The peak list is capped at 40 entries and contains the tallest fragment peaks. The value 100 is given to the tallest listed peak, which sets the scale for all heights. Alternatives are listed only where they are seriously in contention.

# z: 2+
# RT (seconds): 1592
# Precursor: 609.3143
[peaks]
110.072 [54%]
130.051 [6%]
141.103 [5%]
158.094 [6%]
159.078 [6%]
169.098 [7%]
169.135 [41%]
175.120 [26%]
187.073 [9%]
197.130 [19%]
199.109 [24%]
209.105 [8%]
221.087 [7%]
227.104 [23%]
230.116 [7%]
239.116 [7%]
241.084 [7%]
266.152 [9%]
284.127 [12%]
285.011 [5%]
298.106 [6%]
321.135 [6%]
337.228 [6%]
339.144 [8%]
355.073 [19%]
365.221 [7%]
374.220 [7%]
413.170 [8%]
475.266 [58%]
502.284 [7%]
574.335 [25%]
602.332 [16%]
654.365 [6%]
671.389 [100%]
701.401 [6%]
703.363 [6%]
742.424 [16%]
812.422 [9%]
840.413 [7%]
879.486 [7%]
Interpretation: HSNHAPVTQAR (confident)
PTMs: none | Theoretical neutral mass: 1216.6061 Da | Error: +6.5 ppm | Bond coverage: 7 of 10 | Protein match: Vasorin (VASN, Q6EMK4) | Residues: 560-570 | Measured neutral mass: 1216.614 Da | Residues whose order the peaks leave open: H1-N3, Q9-A10
Assigned peaks:
| m/z | ion |
|---|---|
| 175.120 | y1+ |
| 374.220 | y3+ |
| 475.266 | y4+ |
| 574.335 | y5+ |
| 671.389 | y6+ |
| 742.424 | y7+ |
| 879.486 | y8+ |
| 339.144 | b3+ |
| 158.094 | y1-NH3+ |
| 654.365 | y6-NH3+ |
| 321.135 | b3-H2O+ |
| 141.103 | internal AP-CO |
| 169.098 | internal AP |
| 169.135 | internal PV-CO |
| 197.130 | internal PV |
| 209.105 | internal HA |
| 230.116 | internal TQ |
| 110.072 | imm. H |

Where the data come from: Source species: Homo sapiens. Spectra were acquired by HCD fragmentation.